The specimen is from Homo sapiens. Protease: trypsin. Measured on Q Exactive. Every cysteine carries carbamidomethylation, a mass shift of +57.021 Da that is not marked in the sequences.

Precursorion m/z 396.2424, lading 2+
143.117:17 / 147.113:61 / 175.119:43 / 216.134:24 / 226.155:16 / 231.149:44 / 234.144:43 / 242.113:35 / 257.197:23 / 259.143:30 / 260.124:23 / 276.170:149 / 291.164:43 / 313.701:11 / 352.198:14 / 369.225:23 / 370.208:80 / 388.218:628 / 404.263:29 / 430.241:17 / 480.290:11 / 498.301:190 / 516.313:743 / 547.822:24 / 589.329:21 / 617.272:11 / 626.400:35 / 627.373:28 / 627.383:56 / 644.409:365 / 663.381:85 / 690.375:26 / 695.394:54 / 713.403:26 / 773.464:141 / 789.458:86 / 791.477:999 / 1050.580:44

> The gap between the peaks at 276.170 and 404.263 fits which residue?
Difference 128.093, in line with lysine (K) (residue mass 128.095).

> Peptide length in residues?
7 residues in total.

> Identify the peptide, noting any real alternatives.
FKKPGSK
Posterior probability: 99%

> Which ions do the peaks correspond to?
147.113 = y1, 216.134 = y2-H2O, 226.155 = int KP, 234.144 = y2, 242.113 = int PGS, 257.197 = int KK, 259.143 = b2-NH3, 276.170 = b2, 291.164 = y3, 313.701 = y6-H2O 2+, 370.208 = y4-H2O, 388.218 = y4, 404.263 = b3, 498.301 = y5-H2O, 516.313 = y5, 626.400 = y6-H2O, 627.383 = y6-NH3, 644.409 = y6, 791.477 = prec

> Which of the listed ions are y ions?
y1, y2, y3, y4, y5 and y6.

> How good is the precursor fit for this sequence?
The mass error is +0.2 ppm, as the calculated m/z is 396.2423.

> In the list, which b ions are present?
b2 and b3.